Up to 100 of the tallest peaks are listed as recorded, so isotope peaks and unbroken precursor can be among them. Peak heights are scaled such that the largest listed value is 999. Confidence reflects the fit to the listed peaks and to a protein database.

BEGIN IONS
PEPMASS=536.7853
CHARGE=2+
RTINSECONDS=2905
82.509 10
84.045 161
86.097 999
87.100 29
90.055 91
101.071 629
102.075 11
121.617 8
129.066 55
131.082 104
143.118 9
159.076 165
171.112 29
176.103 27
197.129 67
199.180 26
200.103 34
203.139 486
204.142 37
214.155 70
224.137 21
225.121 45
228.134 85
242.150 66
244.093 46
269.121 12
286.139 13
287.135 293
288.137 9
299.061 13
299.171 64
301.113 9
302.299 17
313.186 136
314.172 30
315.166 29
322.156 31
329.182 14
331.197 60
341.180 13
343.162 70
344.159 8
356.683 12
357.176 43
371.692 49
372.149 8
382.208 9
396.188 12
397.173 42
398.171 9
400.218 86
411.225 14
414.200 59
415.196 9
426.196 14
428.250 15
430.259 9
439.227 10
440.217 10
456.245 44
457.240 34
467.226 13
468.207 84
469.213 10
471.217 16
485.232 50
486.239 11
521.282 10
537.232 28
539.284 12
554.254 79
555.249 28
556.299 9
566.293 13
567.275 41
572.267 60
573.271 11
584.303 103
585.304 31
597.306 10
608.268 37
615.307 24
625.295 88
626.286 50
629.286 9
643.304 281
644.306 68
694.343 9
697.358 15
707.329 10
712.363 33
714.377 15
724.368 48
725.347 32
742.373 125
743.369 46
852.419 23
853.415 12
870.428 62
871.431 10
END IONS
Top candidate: SAQLGDAVQLA
ID confidence: confident
PTMs: none
Monoisotopic mass: 1071.5560 Da
Cleavages seen: 9 of 10
Observed mass: 1071.556 Da
Termini: one end was not made by the enzyme
Fragment annotation: 84.045 (imm(Q-NH3)) | 86.097 (imm(L/I)) | 87.100 (imm(L/I) M+1) | 90.055 (y1+) | 101.071 (imm(Q)) | 102.075 (imm(Q) M+1) | 131.082 (a2+) | 143.118 (LG-CO internal) | 159.076 (b2+) | 171.112 (LG internal) | 200.103 (AQ internal) | 203.139 (y2+) | 204.142 (y2+ M+1) | 214.155 (QL-CO internal) | 228.134 (VQ internal) | 242.150 (QL internal) | 244.093 (GDA internal) | 269.121 (b3-H2O+) | 286.139 (LGD internal) | 287.135 (b3+) | 288.137 (b3+ M+1) | 299.171 (QLG internal) | 313.186 (y3-H2O+) | 314.172 (y3-NH3+) | 331.197 (y3+) | 343.162 (GDAV internal) | 357.176 (LGDA internal) | 382.208 (b4-H2O+) | 400.218 (b4+) | 414.200 (QLGD internal) | 439.227 (b5-H2O+) | 440.217 (b5-NH3+) | 457.240 (b5+) | 554.254 (b6-H2O+) | 572.267 (b6+) | 573.271 (b6+ M+1) | 615.307 (a7+) | 625.295 (b7-H2O+) | 643.304 (b7+) | 644.306 (b7+ M+1) | 714.377 (a8+) | 724.368 (b8-H2O+) | 725.347 (b8-NH3+) | 742.373 (b8+) | 852.419 (b9-H2O+) | 853.415 (b9-H2O+ M+1) | 870.428 (b9+) | 871.431 (b9+ M+1)

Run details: The peptides come from proteins digested with trypsin.